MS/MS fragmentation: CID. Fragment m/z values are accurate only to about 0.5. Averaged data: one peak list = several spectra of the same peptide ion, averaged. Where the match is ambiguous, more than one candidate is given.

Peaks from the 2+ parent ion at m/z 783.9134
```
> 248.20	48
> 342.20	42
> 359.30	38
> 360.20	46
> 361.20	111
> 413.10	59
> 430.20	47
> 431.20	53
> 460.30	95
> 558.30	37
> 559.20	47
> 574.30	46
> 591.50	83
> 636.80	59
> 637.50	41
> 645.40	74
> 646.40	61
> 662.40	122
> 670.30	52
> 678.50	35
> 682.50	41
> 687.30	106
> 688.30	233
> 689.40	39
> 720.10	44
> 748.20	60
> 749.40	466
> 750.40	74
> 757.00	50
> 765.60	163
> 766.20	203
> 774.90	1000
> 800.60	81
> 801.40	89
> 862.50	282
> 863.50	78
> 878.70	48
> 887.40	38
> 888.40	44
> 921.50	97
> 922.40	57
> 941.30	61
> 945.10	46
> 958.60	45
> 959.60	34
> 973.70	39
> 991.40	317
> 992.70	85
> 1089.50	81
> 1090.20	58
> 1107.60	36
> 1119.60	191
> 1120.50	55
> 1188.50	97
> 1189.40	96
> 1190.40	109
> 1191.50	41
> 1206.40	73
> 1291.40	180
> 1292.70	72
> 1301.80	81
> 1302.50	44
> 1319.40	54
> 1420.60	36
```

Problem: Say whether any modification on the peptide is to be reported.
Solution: No modifications to list.

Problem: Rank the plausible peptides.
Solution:
#1 QFTAQEISAMVLTK (confidence 99%)

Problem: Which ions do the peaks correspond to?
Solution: 359.30 is b3-H2O, 360.20 is b3-NH3, 361.20 is y3, 430.20 is b4-H2O, 431.20 is b4-NH3, 460.30 is y4, 558.30 is b5-H2O, 559.20 is b5-NH3, 574.30 is y5-NH3, 591.50 is y5, 645.40 is y6-NH3, 662.40 is y6, 687.30 is b6-H2O, 688.30 is b6-NH3, 689.40 is b6-NH3 isotope, 720.10 is y13++, 749.40 is y7, 750.40 is y7 isotope, 774.90 is precursor-H2O++, 801.40 is b7-NH3, 862.50 is y8, 863.50 is y8 isotope, 887.40 is b8-H2O, 888.40 is b8-NH3, 991.40 is y9, 1089.50 is b10-H2O, 1107.60 is b10, 1119.60 is y10, 1120.50 is y10 isotope, 1188.50 is b11-H2O, 1420.60 is b13